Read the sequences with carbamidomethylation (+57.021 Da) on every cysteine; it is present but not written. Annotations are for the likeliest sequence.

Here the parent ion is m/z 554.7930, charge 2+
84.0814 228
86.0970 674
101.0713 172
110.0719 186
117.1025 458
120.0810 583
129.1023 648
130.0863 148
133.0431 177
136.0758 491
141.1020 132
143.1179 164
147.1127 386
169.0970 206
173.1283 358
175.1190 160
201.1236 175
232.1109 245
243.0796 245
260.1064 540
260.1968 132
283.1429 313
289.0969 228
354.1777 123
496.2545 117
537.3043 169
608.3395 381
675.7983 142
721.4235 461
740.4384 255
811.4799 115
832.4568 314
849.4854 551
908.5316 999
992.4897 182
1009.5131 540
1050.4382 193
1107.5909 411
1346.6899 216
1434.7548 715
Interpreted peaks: 147.11 y1, 260.20 y2, 537.30 y4, 608.34 y5, 721.42 y6, 849.49 y7, 1009.51 y8, 260.11 b2, 129.10 y1-H2O, 130.09 y1-NH3, 832.46 y7-NH3, 992.49 y8-NH3, 232.11 a2, 289.10 internal-CQ, 84.08 imm(K-NH3), 86.10 imm(L/I), 101.07 imm(Q), 133.04 imm(C(cam)), 136.08 imm(Y)
Putative peptide: VCQLANYLK - near certain, 99%
PTMs: only the fixed ones; Molecular formula: C49H81N13O14S; Theoretical neutral mass: 1107.5747 Da; Precursor mass error: -2.9 ppm; Share of listed intensity explained: 52%; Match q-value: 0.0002

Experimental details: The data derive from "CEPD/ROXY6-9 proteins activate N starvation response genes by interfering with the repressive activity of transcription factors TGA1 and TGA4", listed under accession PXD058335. The sample originates from Arabidopsis thaliana. Sample details: strain: Col-0; material: root; treatment: biotin 150 µM, 1 h; extract: streptavidin pull-down of biotinylated proteins. For digestion, trypsin was used. For these measurements the instrument was Q Exactive HF. Fragment m/z values are singly charged equivalents where a charge could be assigned, and as recorded otherwise.